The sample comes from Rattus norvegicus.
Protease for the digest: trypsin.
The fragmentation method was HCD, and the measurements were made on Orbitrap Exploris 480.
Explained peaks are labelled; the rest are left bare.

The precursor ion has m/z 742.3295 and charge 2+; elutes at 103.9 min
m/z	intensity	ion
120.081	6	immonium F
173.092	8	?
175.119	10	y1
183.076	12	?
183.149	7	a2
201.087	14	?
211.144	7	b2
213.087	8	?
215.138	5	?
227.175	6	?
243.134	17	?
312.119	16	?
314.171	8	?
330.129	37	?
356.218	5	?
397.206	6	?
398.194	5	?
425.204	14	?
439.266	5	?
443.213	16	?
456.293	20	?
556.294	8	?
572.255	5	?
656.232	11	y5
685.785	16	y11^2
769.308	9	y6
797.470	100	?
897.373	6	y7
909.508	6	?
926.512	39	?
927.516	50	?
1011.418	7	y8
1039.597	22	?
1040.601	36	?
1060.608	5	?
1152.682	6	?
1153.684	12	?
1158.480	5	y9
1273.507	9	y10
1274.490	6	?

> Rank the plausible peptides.
LPDFNQIC(+45.99)SNMR
Est. probability: 99%

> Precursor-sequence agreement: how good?
Error in ppm: +1.8 (calculated m/z 742.3282).

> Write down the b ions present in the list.
b2.